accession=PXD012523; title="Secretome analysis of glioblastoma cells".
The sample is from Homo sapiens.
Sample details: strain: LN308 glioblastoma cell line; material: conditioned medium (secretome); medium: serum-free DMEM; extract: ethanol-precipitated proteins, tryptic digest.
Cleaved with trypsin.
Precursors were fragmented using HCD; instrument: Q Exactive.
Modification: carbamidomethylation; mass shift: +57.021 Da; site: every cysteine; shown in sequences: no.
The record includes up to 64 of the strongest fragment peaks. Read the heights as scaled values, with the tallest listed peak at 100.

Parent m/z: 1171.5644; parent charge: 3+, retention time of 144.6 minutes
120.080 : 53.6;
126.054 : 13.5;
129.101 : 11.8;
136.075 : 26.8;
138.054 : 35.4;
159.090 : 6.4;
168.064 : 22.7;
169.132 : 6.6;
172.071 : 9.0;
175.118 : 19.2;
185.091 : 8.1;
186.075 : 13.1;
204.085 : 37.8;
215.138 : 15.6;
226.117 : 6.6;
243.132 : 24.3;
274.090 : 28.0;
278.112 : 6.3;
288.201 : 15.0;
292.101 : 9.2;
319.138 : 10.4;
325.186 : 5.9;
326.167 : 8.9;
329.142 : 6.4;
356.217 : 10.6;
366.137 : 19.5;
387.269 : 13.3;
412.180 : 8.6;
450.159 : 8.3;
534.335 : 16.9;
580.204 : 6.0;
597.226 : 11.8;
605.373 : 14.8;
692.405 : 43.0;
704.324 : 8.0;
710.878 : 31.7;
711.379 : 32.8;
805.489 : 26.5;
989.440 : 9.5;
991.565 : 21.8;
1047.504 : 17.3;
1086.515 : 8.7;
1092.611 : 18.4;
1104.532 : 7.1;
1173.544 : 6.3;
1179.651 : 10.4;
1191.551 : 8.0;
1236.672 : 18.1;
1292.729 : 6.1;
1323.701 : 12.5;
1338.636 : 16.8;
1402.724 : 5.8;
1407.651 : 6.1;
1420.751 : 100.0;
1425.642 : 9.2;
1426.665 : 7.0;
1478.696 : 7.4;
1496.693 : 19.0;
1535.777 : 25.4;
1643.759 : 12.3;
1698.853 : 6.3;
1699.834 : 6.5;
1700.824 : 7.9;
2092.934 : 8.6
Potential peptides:
1. ELLYQREDGSFSAFGNYDPSGSTWLSAFVLR (high)
Modified residues: none
Bond coverage: 24 of 30
Protein: CD109 antigen (CD109, Q6YHK3)
Location: 964-994
Observed mass: 3511.671 Da
Order not shown by the fragments: E1-L2, Y4-D8, G15-N16
What each peak is: 120.080 (immonium F), 136.075 (immonium Y), 159.090 (immonium W), 172.071 (GN internal), 175.118 (y1), 185.091 (PS internal), 215.138 (a2), 243.132 (b2), 278.112 (NY internal), 288.201 (y2), 319.138 (FGN internal), 329.142 (PSGS internal), 356.217 (b3), 387.269 (y3), 450.159 (GNYD internal), 534.335 (y4), 605.373 (y5), 692.405 (y6), 704.324 (b12-H2O^2), 710.878 (y13^2), 711.379 (y13^2+i), 805.489 (y7), 989.440 (b17^2), 991.565 (y8), 1047.504 (b8), 1086.515 (b9-H2O), 1092.611 (y9), 1104.532 (b9), 1173.544 (b10-H2O), 1179.651 (y10), 1191.551 (b10), 1236.672 (y11), 1323.701 (y12), 1338.636 (b11), 1402.724 (y13-H2O), 1407.651 (b12-H2O), 1420.751 (y13), 1425.642 (b12), 1478.696 (b13-H2O), 1496.693 (b13), 1535.777 (y14), 1643.759 (b14), 1698.853 (y15), 2092.934 (b18)